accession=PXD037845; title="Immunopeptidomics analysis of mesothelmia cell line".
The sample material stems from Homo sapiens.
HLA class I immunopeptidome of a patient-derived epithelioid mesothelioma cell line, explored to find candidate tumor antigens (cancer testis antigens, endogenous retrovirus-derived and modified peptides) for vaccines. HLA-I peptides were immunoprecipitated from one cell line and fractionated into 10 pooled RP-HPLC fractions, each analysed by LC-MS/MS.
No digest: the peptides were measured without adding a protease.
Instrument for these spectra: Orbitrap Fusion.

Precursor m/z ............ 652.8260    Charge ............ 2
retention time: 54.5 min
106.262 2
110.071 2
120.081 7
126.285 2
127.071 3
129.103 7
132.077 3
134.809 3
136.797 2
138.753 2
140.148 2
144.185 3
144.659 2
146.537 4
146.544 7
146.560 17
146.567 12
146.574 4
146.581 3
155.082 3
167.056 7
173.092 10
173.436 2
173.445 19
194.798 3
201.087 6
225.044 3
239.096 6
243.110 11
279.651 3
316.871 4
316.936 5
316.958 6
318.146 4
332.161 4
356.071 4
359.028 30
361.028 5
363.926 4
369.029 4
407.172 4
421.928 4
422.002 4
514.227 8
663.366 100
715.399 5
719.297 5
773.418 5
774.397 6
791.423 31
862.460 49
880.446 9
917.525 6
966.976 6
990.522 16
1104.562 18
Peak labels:
m/z 663.37: y5
m/z 862.46: y7
m/z 791.42: y6
m/z 1104.56: y9
m/z 990.52: y8
m/z 243.11: int. NQ
m/z 173.09: a2
m/z 514.23: b5
m/z 120.08: imm F
m/z 201.09: b2
m/z 774.40: y6-NH3
Sequences that fit:
1) AENQAQPMLRF: confident, 99%
Molecular formula: C56H89N17O17S; Monoisotopic mass: 1303.6343 Da; Precursor mass error: +2.4 ppm; Intensity explained: 52%; Bonds covered: 5 of 10